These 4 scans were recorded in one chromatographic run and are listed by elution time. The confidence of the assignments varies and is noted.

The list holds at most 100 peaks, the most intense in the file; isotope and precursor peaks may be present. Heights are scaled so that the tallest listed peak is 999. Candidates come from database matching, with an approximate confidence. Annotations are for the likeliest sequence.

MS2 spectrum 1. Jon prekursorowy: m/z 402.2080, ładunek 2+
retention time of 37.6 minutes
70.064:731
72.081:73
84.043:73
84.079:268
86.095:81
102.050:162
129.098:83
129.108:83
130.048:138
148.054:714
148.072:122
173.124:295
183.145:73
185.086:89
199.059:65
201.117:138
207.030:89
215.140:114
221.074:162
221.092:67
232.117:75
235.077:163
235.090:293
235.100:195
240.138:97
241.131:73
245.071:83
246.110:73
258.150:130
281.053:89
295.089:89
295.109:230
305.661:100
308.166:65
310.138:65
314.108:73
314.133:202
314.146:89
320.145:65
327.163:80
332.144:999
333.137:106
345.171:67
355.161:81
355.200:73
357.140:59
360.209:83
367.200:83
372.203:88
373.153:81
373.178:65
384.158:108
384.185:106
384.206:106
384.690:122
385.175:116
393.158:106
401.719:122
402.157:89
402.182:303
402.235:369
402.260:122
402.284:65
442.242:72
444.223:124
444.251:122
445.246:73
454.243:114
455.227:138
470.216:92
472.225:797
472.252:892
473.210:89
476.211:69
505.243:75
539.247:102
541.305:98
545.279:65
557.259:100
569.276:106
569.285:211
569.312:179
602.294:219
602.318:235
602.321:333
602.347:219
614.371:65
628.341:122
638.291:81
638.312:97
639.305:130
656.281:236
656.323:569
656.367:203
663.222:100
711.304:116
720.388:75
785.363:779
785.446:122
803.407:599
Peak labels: no ion series assigned
Match: not identified

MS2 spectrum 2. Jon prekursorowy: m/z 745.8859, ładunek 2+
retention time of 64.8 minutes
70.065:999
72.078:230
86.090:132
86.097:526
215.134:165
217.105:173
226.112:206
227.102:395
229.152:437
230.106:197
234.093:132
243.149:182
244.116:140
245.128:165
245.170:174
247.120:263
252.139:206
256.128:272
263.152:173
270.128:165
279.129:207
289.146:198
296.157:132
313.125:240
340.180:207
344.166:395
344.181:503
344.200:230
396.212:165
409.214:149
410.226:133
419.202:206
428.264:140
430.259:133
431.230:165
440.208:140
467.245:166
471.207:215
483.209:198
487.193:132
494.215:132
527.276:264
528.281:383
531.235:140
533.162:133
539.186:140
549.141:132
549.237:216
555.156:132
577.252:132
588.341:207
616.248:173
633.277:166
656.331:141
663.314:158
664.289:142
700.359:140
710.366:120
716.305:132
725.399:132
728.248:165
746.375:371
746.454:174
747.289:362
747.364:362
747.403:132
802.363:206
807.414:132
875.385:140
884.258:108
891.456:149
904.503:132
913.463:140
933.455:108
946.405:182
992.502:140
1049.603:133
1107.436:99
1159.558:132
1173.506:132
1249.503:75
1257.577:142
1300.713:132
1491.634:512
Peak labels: no ion series assigned
Match: unassigned

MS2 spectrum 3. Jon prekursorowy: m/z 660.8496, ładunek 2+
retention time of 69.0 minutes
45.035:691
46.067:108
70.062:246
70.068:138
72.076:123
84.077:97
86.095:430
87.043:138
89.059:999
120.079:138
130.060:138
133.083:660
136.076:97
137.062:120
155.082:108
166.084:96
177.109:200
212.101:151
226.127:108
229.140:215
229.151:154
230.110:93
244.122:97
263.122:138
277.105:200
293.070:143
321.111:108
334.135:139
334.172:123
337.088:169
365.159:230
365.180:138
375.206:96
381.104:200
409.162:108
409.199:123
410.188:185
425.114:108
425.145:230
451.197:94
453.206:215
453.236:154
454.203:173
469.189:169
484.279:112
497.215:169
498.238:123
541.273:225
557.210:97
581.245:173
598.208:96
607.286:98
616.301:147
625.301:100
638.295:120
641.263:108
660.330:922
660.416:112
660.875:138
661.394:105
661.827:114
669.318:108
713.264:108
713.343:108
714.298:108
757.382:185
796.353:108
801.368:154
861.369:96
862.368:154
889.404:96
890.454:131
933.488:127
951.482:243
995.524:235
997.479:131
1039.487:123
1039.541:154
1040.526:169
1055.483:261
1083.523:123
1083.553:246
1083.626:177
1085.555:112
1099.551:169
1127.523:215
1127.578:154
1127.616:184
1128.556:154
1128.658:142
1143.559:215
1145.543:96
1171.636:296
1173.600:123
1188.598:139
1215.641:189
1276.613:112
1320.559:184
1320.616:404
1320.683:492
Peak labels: no ion series assigned
Match: unknown

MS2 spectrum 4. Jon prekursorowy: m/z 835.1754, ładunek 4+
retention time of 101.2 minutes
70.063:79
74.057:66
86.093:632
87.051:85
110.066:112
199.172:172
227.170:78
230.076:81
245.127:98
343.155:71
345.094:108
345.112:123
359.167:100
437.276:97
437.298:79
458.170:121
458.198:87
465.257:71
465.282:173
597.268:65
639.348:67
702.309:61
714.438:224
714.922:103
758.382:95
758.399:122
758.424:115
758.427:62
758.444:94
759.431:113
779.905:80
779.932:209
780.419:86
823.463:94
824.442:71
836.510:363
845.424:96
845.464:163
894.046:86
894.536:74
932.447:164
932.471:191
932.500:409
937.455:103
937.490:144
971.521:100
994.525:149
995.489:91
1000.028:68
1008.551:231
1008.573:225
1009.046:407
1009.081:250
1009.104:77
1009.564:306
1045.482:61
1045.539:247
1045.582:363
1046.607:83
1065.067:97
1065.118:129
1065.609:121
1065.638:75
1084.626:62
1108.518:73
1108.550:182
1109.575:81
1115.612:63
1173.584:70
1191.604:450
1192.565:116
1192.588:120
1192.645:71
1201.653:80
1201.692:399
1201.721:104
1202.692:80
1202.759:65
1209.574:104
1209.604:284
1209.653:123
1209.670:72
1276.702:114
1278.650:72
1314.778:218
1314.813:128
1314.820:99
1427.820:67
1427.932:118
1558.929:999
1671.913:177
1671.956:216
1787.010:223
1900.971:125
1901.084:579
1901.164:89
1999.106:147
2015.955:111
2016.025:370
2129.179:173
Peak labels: 70.063 immonium P | 758.427 y_7-NH3 | 1000.028 y_19-NH3++ | 1008.551 y_19++ | 1009.046 y_19++ M+1 | 1009.564 y_19++ M+2 | 1046.607 b_10 | 1065.067 y_20++ | 1191.604 b_11-H2O | 1192.588 b_11-NH3 | 1201.653 y_22-H2O++ | 1209.653 b_11 | 1900.971 b_18 | 1999.106 y_19-NH3 | 2016.025 y_19 | 2129.179 y_20
Match: AIAKGDKHPQYILAGYSSGTIYNNVISSLEK (confidence 25%) or LHEQSLADLNTHLKTHDEELGSHSVRITR at M+1 (confidence 10%)

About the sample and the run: Cells removed by repeated centrifugation and 0.45 µm filtration; vesicles pelleted by ultracentrifugation. Pellets lysed by pressure in n-propanol/ammonium bicarbonate; pressure-cycling trypsin digestion; C18 nano-LC 180 min gradient, TripleTOF 5600 data-dependent MS/MS. Peptides were generated by digestion with trypsin. These spectra were measured on TripleTOF 5600.